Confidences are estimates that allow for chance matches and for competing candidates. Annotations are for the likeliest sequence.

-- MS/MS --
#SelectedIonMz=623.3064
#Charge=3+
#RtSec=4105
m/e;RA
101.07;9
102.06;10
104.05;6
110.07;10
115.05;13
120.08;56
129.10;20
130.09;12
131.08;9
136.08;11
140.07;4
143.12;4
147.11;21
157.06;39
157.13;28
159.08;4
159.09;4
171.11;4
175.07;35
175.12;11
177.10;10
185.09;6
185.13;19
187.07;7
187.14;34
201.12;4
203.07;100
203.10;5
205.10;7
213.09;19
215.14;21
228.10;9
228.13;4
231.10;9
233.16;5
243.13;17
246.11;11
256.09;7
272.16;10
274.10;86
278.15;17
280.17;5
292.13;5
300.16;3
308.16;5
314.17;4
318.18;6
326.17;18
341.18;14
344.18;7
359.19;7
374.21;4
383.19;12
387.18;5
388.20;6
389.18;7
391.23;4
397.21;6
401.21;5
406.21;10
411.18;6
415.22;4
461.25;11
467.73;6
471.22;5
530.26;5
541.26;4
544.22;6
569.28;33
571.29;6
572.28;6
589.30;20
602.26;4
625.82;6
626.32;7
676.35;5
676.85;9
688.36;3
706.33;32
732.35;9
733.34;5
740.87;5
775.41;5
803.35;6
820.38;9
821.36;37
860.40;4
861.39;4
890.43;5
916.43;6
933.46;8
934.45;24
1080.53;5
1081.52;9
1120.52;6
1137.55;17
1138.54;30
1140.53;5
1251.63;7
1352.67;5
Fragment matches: {"147.11": "y1", "278.15": "y2", "406.21": "y3", "569.28": "y4", "706.33": "y5", "820.38": "y6", "933.46": "y7", "1080.53": "y8", "1137.55": "y9", "625.82": "y10²⁺", "676.35": "y11²⁺", "740.87": "y12²⁺", "890.43": "y15²⁺", "203.07": "b2", "274.10": "b3", "387.18": "b4", "934.45": "b9", "129.10": "y1-H2O", "130.09": "y1-NH3", "388.20": "y3-H2O", "389.18": "y3-NH3", "803.35": "y6-NH3", "1120.52": "y9-NH3", "732.35": "y12-NH3²⁺", "256.09": "b3-H2O", "916.43": "b9-H2O", "175.07": "a2", "246.11": "a3", "359.19": "a4", "143.12": "int. LG-CO", "157.13": "int. AL-CO", "159.08": "int. DA-CO", "171.11": "int. LG", "177.10": "int. GF-CO", "185.13": "int. AL", "187.07": "int. DA", "187.14": "int. TL-CO", "203.10": "int. ET-CO", "205.10": "int. GF", "213.09": "int. ET-H2O", "215.14": "int. TL", "228.13": "int. LN", "231.10": "int. ET", "243.13": "int. LE", "272.16": "int. TLG", "292.13": "int. YQ", "300.16": "int. DAL", "314.17": "int. ALE", "318.18": "int. LGF", "326.17": "int. LET-H2O", "344.18": "int. LET", "415.22": "int. ALET", "101.07": "immonium Q", "102.06": "immonium E", "104.05": "immonium M", "110.07": "immonium H", "120.08": "immonium F", "136.08": "immonium Y", "626.32": "y10²⁺ isotope", "676.85": "y11²⁺ isotope"}
Call: SDALETLGFLNHYQMK selected as M+1
Conf.: fairly confident
Next best: nothing close
Modified residues: none
Formula: C83H127N21O26S
Theoretical neutral mass: 1865.8982 Da
Backbone bonds with an ion: 15 of 15
Observed mass: 1866.897 Da (M+1 peak)
Order not fixed by the main ion series: none

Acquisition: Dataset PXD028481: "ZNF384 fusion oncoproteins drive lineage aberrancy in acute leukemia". Biological source: Homo sapiens. Recorded for this sample: extract: RIME chromatin immunoprecipitation. Proteins were proteolysed with trypsin. Data were collected with HCD fragmentation on Q Exactive.